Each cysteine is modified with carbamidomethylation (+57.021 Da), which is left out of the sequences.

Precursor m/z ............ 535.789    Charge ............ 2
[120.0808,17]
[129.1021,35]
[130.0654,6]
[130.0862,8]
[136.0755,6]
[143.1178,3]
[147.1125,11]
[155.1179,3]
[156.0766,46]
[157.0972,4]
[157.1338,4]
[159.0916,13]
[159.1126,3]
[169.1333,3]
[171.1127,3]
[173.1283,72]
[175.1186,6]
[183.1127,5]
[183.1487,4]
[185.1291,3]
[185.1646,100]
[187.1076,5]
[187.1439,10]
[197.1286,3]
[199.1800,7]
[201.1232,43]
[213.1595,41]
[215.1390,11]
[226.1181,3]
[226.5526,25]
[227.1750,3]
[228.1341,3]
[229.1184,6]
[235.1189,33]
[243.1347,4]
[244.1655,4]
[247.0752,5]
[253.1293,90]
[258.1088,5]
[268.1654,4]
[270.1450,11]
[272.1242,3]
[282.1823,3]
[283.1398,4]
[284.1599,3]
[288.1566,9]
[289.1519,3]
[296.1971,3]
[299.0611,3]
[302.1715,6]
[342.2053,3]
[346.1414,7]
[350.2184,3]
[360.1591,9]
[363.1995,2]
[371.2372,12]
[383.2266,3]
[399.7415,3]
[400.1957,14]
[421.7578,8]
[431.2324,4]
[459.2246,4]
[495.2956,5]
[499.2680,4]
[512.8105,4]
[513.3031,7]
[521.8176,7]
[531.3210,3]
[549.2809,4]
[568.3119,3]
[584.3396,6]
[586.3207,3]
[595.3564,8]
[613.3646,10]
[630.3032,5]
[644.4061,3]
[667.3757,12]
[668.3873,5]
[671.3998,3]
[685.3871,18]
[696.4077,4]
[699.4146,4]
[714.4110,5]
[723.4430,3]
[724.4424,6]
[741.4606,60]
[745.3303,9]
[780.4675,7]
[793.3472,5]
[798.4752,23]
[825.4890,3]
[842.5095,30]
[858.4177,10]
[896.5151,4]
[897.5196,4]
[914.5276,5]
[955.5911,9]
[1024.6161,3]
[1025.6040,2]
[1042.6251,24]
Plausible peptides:
  VILDMVFPH (0.99)
Chemical formula: C51H79N11O12S
Matched intensity: 35%
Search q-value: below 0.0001
Protein's organism: Fervidobacterium pennivorans
Assignments: 120.0808 = imm F, 156.0766 = y1, 185.1646 = a2, 213.1595 = b2, 235.1189 = y2-H2O, 253.1293 = y2, 346.1414 = int. DMV, 360.1591 = int. LDM, 400.1957 = y3, 459.2246 = int. LDMV, 499.2680 = y4, 630.3032 = y5, 745.3303 = y6, 858.4177 = y7

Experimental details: Biological source: Fervidobacterium pennivorans DSM 9078. Sample conditions: strain: DSM 9078; genome: CP003260. Digest: trypsin. Data acquired on Orbitrap Exploris 480.